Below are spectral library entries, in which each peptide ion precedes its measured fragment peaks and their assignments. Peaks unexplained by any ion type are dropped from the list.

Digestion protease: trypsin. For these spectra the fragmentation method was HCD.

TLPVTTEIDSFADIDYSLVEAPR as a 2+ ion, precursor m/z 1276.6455
(1697.81, 100) "y15"
(1811.88, 74) "y16 13C"
(1582.80, 67) "y14"
(1348.68, 67) "y12"
(343.21, 58) "y3"
(528.27, 52) "internal PVTTE"
(1495.74, 45) "y13"
(272.17, 45) "y2"
(1810.88, 44) "y16"
(197.13, 44) "b2-H2O"
(1162.60, 43) "y10"
(1049.52, 42) "y9"
(934.50, 42) "y8"
(571.32, 39) "y5"
(298.18, 36) "internal PVT"
(2142.04, 36) "y19"
(472.25, 35) "y4"
(1939.92, 34) "y17"
(187.15, 31) "a2"
(280.17, 28) "internal PVT-H2O"
(771.43, 27) "y7"
(215.14, 27) "b2"
(641.35, 25) "internal PVTTEI"
(2041.01, 23) "y18"
Assignment confidence: 99%

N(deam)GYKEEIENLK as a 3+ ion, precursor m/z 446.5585
(147.11, 100) "y1"
(503.28, 82) "y4"
(145.06, 54) "a2"
(485.27, 49) "y4-H2O"
(874.46, 43) "y7"
(501.78, 42) "y8^2"
(722.31, 37) "b6"
(260.20, 36) "y2"
(374.24, 32) "y3"
(616.37, 30) "y5"
(612.32, 28) "y10^2 13C"
(593.26, 26) "b5"
(173.06, 25) "b2"
(611.82, 25) "y10^2"
(575.25, 24) "b5-H2O"
(745.41, 22) "y6"
(493.27, 19) "y8-NH3^2"
(704.29, 18) "b6-H2O"
(429.21, 17) "y7-NH3^2"
(856.43, 13) "y7-H2O"
Assignment confidence: 99%

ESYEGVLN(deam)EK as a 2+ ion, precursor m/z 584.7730
(136.08, 100) "Y immonium"
(276.16, 28) "y2"
(129.10, 26) "y1-H2O"
(147.11, 25) "y1"
(391.18, 25) "y3"
(660.36, 20) "y6"
(201.12, 19) "internal LN(deam)-CO"
(258.15, 17) "y2-H2O"
(504.27, 15) "y4"
(789.41, 13) "y7"
(130.09, 12) "y1-NH3"
(293.12, 11) "internal YE"
(199.07, 7) "b2-H2O"
(265.12, 7) "internal YE-CO"
(362.14, 6) "b3-H2O"
(350.14, 6) "internal YEG"
(223.11, 6) "internal SY-CO"
(251.10, 5) "internal SY"
(189.09, 5) "a2"
(217.08, 5) "b2"
(771.39, 4) "y7-H2O"
(229.12, 4) "internal LN(deam)"
(486.25, 3) "y4-H2O"
(373.18, 3) "y3-H2O"
Assignment confidence: 99%